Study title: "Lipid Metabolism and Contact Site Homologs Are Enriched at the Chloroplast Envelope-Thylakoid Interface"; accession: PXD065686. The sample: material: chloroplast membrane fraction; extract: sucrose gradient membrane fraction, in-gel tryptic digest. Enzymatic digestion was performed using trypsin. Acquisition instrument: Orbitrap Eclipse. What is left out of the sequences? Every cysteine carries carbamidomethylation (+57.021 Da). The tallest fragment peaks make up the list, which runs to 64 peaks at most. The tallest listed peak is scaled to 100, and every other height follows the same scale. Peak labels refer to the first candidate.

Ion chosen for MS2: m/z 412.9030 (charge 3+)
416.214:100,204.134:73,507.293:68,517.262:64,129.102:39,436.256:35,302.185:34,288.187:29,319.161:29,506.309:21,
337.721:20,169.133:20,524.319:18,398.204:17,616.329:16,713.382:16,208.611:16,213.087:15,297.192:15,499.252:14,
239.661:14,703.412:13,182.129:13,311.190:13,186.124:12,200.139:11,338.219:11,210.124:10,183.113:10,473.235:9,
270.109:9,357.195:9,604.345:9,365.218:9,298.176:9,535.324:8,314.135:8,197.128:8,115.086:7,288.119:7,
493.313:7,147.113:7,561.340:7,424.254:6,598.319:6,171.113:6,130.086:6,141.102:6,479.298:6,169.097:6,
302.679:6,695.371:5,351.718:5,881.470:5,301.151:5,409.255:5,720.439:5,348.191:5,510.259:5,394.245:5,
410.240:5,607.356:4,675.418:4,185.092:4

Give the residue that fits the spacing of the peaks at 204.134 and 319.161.
Observed difference: 115.027. Matching residue: aspartate (D). Residue mass: 115.027.

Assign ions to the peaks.
y1 +K (147.113), y2 +G (204.134), y3 +D (319.161), y4 +P (416.214), y4 2+ (208.611), y5 +T (517.262), y6 +V (616.329), y7 +P (713.382), y7 2+ (357.195), y9 +PA (881.470), b5 (524.319), b6 2+ +P (311.190), b7 +V (720.439), y1-H2O (129.102), y1-NH3 (130.086), y2-H2O (186.124), y3-H2O (301.151), y4-H2O (398.204), y5-H2O (499.252), y6-H2O (598.319), y7-H2O (695.371), y7-H2O 2+ (348.191), b2-H2O (210.124), b3-H2O (338.219), b4-NH3 (436.256), b5-H2O (506.309), b5-NH3 (507.293), b6-NH3 (604.345), b6-H2O 2+ (302.185), b6-NH3 2+ (302.679), b7-NH3 (703.412), b7-H2O 2+ (351.718), a2 (200.139), int. PA-CO (141.102), int. PA (169.097), int. PV-CO (169.133), int. PD-CO (185.092), int. PV (197.128), int. PD (213.087), int. PDG (270.109), int. KPA (297.192), int. PVT (298.176), int. TPD (314.135), int. PAPV (365.218), int. KPAP (394.245), int. PVTPD (510.259)

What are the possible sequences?
QVKPAPVTPDGK (very high, 99%)

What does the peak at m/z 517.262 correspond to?
The annotation at m/z 517.262 is y5, which stands for the last 5 residues (TPDGK), charge 1+.

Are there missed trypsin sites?
Count: 0.

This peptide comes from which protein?
Uncharacterized protein (KIW84_030090, A0A9D5AYX4, Pisum sativum), residues 162 to 173.

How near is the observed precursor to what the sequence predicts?
m/z calculated: 412.9031. Resulting error: -0.2 ppm.